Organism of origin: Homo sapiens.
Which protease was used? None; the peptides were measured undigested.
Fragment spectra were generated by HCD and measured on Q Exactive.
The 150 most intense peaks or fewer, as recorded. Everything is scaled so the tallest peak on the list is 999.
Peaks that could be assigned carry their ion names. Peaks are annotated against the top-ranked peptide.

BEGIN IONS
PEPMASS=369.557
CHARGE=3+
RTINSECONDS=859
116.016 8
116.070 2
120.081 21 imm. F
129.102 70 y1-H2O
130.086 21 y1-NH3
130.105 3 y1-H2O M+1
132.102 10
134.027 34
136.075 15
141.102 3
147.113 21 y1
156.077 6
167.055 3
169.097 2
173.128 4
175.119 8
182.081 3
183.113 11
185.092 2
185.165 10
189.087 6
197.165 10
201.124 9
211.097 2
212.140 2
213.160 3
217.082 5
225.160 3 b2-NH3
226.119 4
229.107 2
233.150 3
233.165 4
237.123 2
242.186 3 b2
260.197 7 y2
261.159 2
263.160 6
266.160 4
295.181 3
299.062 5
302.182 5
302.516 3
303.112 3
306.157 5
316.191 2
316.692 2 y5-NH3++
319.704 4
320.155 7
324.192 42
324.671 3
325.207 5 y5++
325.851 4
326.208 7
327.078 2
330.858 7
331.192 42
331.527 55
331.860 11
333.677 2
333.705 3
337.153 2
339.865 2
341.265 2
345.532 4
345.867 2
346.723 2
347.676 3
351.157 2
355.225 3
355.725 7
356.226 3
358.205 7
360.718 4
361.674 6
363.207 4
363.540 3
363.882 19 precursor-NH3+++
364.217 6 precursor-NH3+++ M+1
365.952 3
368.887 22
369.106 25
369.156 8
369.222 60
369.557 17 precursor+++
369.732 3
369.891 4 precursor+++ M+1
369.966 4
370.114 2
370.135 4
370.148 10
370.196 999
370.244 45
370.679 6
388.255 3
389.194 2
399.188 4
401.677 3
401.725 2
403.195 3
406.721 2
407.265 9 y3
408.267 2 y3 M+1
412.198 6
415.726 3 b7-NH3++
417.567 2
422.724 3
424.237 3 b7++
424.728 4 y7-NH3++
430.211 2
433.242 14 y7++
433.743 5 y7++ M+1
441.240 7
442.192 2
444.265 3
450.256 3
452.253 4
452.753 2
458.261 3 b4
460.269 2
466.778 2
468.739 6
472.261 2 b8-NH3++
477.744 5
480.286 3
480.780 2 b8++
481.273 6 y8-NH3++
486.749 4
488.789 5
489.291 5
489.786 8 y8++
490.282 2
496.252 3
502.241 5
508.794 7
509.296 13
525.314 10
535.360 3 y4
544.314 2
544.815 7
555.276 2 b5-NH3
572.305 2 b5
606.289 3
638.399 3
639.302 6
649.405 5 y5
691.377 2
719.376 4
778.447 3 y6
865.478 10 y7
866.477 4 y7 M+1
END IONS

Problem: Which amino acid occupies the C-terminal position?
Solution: K (lysine).

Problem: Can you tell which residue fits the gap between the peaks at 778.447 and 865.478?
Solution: Delta = 87.031; match: serine (S) (residue mass 87.032).

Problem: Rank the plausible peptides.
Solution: KISENKFLK (0.99)

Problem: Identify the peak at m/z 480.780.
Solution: m/z 480.780 is assigned as b8++, that is, the first 8 residues (KISENKFL), charge 2+.

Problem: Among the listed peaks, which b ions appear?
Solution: b2, b4, b5, b7 and b8.

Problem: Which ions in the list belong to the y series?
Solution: y1, y2, y3, y4, y5, y6, y7 and y8.